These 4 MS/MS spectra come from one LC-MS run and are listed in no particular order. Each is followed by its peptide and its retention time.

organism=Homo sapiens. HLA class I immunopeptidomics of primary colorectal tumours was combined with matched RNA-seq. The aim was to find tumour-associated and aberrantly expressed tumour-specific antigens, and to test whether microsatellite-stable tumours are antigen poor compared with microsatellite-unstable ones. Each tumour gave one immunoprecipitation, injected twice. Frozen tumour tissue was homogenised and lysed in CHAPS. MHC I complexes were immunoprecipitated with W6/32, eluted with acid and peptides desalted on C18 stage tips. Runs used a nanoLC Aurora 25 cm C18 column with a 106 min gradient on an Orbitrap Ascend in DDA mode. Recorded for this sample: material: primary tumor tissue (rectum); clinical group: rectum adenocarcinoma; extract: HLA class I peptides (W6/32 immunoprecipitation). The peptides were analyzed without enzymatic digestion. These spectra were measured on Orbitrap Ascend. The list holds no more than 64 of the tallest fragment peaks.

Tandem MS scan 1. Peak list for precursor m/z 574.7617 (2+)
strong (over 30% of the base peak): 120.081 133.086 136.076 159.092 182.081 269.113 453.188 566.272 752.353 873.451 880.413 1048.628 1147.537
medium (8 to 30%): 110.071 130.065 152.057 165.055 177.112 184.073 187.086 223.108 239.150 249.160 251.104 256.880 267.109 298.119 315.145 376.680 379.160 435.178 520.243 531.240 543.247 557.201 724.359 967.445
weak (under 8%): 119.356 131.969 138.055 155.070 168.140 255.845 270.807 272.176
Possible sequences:
- HEWLWQSY, 0.99
Peak annotations:
ion	m/z
b4	566.272
y2	269.113
b6	880.413
immonium Y	136.076
b5	752.353
y1	182.081
immonium W	159.092
b3	453.188
immonium H	110.071
b3-H2O	435.178
b2	267.109
b7	967.445
b5++	376.680
y3-H2O	379.160
a5	724.359
y2-H2O	251.104
internal-WQ	315.145
Recorded at 99.2 min

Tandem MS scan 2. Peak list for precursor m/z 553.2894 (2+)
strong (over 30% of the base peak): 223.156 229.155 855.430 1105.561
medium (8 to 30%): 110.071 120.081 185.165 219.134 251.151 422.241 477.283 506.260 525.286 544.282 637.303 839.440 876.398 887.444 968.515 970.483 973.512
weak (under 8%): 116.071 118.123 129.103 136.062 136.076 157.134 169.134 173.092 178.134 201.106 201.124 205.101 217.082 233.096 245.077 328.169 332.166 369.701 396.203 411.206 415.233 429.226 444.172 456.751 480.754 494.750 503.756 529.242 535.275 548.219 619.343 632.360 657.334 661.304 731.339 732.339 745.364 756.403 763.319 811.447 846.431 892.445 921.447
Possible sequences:
- HIYDKVMTV, 0.99
Peak annotations:
ion	m/z
a2	223.156
y7	855.430
b2	251.151
immonium H	110.071
b8-H2O	970.483
y2	219.134
b7	887.444
internal-YDKV	506.260
y8	968.515
precursor-H2O++	544.282
b6	756.403
b4	529.242
immonium Y	136.076
y2-H2O	201.124
b8++	494.750
b6-H2O++	369.701
b5	657.334
b3-H2O	396.203
y3-H2O	332.166
Recorded at 62.5 min

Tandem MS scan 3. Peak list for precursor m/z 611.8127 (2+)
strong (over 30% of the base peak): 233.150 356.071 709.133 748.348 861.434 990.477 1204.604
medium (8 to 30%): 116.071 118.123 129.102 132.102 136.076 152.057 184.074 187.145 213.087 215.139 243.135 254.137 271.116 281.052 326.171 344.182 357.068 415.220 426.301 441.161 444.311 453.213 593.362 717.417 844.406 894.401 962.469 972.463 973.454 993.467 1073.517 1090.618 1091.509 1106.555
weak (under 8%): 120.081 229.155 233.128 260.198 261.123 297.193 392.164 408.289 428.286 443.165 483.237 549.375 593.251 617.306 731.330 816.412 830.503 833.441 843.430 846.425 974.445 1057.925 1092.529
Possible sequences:
- KMVNSGMLETI, 0.99
Peak annotations:
ion	m/z
b9	990.477
y2	233.150
b8	861.434
b7	748.348
y1	132.102
b10-H2O	1073.517
y3-H2O	344.182
y2-H2O	215.139
b8-NH3	844.406
b9-H2O	972.463
b9-NH3	973.454
a8	833.441
b6	617.306
b8-H2O	843.430
b7-NH3	731.330
Recorded at 77.7 min

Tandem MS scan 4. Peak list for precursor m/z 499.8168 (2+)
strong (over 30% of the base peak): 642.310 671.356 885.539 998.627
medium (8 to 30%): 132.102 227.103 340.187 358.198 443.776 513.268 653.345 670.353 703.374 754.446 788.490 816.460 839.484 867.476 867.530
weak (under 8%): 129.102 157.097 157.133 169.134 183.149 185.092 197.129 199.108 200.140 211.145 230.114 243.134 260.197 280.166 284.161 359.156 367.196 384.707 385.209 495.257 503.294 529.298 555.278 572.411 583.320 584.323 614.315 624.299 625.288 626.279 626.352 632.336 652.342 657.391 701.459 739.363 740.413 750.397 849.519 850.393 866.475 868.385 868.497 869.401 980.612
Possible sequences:
- LPSEAKLKL, 0.99
Peak annotations:
ion	m/z
y8	885.539
precursor	998.627
y7	788.490
y1	132.102
b8	867.530
a2	183.149
y5	572.411
b6	626.352
y6	701.459
b2	211.145
y2	260.197
b3-H2O	280.166
b8-H2O	849.519
Probable co-eluting peptide: SPVTQEPEL [z=2] - b2 185.092, b3 284.161, y3 358.198, b4 385.209, b5 513.268, b6 642.310, b7 739.363
Recorded at 58.9 min